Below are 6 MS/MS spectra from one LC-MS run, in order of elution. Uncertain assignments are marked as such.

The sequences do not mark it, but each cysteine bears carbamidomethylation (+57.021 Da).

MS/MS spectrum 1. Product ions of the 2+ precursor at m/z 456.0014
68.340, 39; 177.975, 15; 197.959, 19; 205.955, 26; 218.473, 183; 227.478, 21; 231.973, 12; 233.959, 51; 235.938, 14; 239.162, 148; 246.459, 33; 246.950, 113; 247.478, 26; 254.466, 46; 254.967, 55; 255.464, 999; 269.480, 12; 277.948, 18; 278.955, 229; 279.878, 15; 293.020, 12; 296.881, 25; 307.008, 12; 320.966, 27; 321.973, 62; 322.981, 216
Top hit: no confident match

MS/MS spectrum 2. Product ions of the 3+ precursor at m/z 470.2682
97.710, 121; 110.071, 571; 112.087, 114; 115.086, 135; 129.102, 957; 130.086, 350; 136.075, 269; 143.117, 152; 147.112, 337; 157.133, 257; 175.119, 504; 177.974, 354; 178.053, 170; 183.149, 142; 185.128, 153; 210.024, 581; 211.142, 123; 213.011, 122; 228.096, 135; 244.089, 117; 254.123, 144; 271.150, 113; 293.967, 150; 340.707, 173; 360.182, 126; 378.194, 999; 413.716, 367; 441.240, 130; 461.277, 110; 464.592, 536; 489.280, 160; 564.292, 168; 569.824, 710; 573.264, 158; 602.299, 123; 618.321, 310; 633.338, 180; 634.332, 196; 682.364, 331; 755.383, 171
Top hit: unassigned

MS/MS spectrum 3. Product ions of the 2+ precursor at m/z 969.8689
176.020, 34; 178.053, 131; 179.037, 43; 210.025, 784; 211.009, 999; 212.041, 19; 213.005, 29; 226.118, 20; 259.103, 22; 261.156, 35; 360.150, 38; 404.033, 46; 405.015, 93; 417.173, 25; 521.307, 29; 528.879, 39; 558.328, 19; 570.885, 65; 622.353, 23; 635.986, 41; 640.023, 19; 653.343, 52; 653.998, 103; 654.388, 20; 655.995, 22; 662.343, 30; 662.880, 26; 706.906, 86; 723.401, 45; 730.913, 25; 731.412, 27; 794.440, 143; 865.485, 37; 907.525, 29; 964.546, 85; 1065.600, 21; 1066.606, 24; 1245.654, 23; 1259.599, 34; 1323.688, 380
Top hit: unassigned

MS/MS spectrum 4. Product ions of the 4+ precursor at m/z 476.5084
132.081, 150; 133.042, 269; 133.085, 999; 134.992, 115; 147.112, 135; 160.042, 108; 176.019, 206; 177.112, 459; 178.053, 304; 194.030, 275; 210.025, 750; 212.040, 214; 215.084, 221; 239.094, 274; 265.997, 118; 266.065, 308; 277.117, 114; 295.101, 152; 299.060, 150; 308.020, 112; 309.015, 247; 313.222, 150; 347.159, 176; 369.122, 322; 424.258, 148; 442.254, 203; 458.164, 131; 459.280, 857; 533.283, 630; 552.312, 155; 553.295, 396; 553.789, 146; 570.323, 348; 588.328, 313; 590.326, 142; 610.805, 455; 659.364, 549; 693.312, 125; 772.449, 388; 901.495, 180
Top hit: unidentified

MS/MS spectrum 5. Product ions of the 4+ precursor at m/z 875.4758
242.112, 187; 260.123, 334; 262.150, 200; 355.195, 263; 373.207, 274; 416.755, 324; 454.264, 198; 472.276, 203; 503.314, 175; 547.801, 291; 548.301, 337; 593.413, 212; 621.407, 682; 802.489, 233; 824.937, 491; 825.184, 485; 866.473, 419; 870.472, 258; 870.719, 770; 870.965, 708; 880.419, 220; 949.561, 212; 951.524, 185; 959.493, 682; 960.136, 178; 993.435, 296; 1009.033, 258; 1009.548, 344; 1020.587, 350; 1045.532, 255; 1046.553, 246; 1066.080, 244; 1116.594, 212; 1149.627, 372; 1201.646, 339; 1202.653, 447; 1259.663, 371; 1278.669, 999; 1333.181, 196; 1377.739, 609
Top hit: unknown

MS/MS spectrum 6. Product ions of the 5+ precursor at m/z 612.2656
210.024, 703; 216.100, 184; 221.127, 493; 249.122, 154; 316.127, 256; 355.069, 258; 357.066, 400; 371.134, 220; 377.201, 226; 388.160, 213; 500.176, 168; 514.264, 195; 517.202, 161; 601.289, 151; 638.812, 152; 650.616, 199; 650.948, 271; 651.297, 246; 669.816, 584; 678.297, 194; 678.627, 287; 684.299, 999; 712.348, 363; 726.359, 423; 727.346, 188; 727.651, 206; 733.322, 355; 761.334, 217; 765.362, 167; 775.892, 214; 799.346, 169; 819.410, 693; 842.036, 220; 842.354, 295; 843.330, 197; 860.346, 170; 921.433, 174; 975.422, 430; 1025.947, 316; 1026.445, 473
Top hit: unknown

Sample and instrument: Organisms in this study: Homo sapiens and Mus musculus. enzyme=trypsin. Run on Q Exactive.